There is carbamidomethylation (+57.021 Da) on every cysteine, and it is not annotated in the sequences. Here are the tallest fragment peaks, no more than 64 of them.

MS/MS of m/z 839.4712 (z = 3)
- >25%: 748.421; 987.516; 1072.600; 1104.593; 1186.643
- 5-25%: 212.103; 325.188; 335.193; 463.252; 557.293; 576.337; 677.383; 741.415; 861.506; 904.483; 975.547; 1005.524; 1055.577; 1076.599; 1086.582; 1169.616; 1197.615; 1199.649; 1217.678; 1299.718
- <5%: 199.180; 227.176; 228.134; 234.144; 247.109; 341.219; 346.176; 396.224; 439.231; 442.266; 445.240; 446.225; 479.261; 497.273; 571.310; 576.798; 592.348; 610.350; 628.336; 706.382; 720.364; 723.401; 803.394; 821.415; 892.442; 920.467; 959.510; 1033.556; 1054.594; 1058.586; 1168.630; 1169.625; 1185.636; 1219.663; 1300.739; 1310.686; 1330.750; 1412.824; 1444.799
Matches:
  ALKEEGIYTVLINPNIATIQTSK [0.99]
Mods: none | Calculated monoisotopic mass: 2515.3898 Da | Intensity explained: 86% | Bond coverage: 18 of 22 | Precursor neutral mass: 2515.392 Da | Order taken from the database: A1-E4, S22-K23
Fragment matches: [(199.180, "internal LI-28"), (212.103, "internal NP"), (227.176, "internal LI"), (228.134, "internal IN"), (234.144, "y2"), (325.188, "internal INP"), (335.193, "y3"), (341.219, "internal LIN"), (396.224, "internal PNIA"), (439.231, "internal INPN"), (442.266, "b4"), (445.240, "y4-18"), (446.225, "y4-17"), (463.252, "y4"), (497.273, "internal PNIAT"), (571.310, "b5"), (576.337, "y5"), (628.336, "b6"), (677.383, "y6"), (723.401, "b7-18"), (741.415, "b7"), (748.421, "y7"), (861.506, "y8"), (904.483, "b8"), (975.547, "y9"), (987.516, "b9-18"), (1005.524, "b9"), (1054.594, "y10-18"), (1055.577, "y10-17"), (1072.600, "y10"), (1076.599, "a10"), (1086.582, "b10-18"), (1104.593, "b10"), (1168.630, "y11-18"), (1169.616, "y11-17"), (1169.625, "y11-18 iso1"), (1186.643, "y11"), (1217.678, "b11"), (1299.718, "y12"), (1330.750, "b12"), (1444.799, "b13")]

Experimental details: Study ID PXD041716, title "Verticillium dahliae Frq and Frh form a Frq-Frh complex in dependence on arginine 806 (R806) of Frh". Derived from Verticillium dahliae JR2. Sample details: strain: JR2; material: mycelium; medium: simulated xylem medium; time: 2 days; extract: GFP pull-down eluate. Cleavage enzyme: trypsin. Which instrument? Q Exactive HF. Fragment peaks have been charge-reduced to 1+ wherever their charge could be determined.